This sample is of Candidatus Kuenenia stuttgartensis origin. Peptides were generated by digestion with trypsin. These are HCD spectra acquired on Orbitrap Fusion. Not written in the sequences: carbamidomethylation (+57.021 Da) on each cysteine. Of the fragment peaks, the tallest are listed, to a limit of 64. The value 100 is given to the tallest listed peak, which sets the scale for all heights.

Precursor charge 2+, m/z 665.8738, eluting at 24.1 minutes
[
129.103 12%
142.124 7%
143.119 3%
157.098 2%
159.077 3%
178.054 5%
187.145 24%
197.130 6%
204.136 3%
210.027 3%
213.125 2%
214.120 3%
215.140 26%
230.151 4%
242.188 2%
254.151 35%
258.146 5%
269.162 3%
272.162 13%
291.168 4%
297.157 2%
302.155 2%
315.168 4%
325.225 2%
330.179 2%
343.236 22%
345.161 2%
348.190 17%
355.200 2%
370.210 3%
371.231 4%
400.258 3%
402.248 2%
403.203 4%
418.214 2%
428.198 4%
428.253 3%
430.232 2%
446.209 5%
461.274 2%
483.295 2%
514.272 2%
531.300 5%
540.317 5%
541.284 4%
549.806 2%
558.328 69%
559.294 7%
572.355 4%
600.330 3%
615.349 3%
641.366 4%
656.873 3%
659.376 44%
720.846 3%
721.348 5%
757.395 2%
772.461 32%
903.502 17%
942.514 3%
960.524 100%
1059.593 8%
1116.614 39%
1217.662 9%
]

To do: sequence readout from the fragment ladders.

A neutral mass of 1329.733 Da follows from the precursor at m/z 665.8738 with charge 2+.

We read the y series from the C-terminus, starting from water plus a proton (19.018):
y2 204.136: +185.118 = a gap (could be G + K, in either order)
y3 291.168: +87.032 = S
y4 348.190: +57.022 = G
y5 461.274: +113.084 = L/I
y6 558.328: +97.054 = P
y7 659.376: +101.048 = T
y8 772.461: +113.085 = L/I
y9 903.502: +131.041 = M
y10 960.524: +57.022 = G
y11 1059.593: +99.069 = V
y12 1116.614: +57.021 = G
y13 1217.662: +101.048 = T
From the final y ion to the full peptide (MH+): 113.08 = L/I

Here is the b series, read from the N-terminus and starting from a proton (1.007):
b2 215.140: +214.133 = a gap (could be L/I + T, in either order)
b3 272.162: +57.022 = G
b4 371.231: +99.069 = V
b5 428.253: +57.022 = G
b6 559.294: +131.041 = M

Combined: LTGVGMLTPLGS<185.118>. These steps give only the mass of each gap. Leu and Ile weigh the same, so both are written L.

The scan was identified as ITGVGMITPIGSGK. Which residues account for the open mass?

185.118 = GK (calculated 185.116)
Calculated mass 1329.733 Da; observed 1329.733 Da.

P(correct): 0.99
Peak annotations: 204.136 = y2 | 291.168 = y3 | 348.190 = y4 | 461.274 = y5 | 558.328 = y6 | 659.376 = y7 | 772.461 = y8 | 903.502 = y9 | 960.524 = y10 | 1059.593 = y11 | 1116.614 = y12 | 1217.662 = y13 | 215.140 = b2 | 272.162 = b3 | 371.231 = b4 | 428.253 = b5 | 559.294 = b6 | 129.103 = y1-18 | 330.179 = y4-18 | 540.317 = y6-18 | 641.366 = y7-18 | 942.514 = y10-18 | 549.806 = y12-18(2+) | 600.330 = y13-18(2+) | 197.130 = b2-18 | 254.151 = b3-18 | 541.284 = b6-18 | 187.145 = a2 | 343.236 = a4 | 400.258 = a5 | 531.300 = a6 | 656.873 = precursor-18(2+) | 157.098 = internal-GV | 159.077 = internal-TG | 214.120 = internal-GVG | 258.146 = internal-TGV | 302.155 = internal-GMI | 315.168 = internal-TGVG | 345.161 = internal-GVGM | 355.200 = internal-PIGS | 403.203 = internal-GMIT